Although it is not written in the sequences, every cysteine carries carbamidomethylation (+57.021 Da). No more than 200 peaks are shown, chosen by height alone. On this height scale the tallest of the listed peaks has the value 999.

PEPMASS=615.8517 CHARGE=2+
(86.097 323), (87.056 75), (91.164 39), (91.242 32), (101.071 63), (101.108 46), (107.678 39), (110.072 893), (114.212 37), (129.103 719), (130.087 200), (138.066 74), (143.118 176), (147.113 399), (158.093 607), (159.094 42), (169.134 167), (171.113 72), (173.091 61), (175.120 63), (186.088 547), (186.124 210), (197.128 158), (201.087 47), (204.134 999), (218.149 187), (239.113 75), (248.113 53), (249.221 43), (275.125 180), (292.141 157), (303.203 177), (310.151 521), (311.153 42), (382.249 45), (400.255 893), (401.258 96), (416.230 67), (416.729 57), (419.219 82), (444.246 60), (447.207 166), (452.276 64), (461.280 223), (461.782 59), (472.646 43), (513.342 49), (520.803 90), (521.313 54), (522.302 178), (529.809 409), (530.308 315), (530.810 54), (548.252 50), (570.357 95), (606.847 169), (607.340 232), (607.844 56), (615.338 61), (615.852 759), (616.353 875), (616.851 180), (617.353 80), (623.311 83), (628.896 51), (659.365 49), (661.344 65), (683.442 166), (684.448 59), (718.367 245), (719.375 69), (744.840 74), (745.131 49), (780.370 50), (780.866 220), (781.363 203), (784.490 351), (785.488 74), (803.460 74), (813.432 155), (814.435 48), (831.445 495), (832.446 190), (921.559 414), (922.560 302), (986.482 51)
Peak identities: 147.113 y1, 204.134 y2, 303.203 y3, 400.255 y4, 513.342 y5, 570.357 y6, 683.442 y7, 784.490 y8, 921.559 y9, 461.280 y9(2+), 529.809 y10(2+), 173.091 b2, 310.151 b3, 447.207 b4, 548.252 b5, 661.344 b6, 718.367 b7, 831.445 b8, 416.230 b8(2+), 129.103 y1-18, 130.087 y1-17, 186.124 y2-18, 452.276 y9-18(2+), 520.803 y10-18(2+), 292.141 b3-18, 813.432 b8-18, 606.847 prec-18(2+), 607.340 prec-17(2+), 615.852 prec(2+), 143.118 internal LG-28, 169.134 internal PV-28, 171.113 internal LG, 197.128 internal PV, 239.113 internal HT, 275.125 internal HH, 86.097 imm. L/I, 101.108 imm. K, 110.072 imm. H, 311.153 b3 iso1, 401.258 y4 iso1, 416.729 b8(2+) iso1, 461.782 y9(2+) iso1, 530.308 y10(2+) iso1, 530.810 y10(2+) iso2, 607.844 prec-17(2+) iso1, 616.353 prec(2+) iso1, 616.851 prec(2+) iso2, 617.353 prec(2+) iso3, 684.448 y7 iso1, 719.375 b7 iso1, 785.488 y8 iso1, 814.435 b8-18 iso1, 832.446 b8 iso1, 922.560 y9 iso1
Potential peptides:
1. TAHHTLGLPVGK: 0.99
Chemical formula: C55H91N17O15; From protein: NADH-cytochrome b5 reductase 1 (CYB5R1, Q9UHQ9); Location: 70-81; Taxon: Homo sapiens; Observed mass: 1229.689 Da

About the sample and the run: Source organism: Homo sapiens. Sample details: run type: fraction series; strain: Hep3B; material: cells; health: hepatocellular carcinoma; method: Q Exactive, data-dependent LC-MS/MS; fraction: fraction 8. Fragment ions were generated by HCD.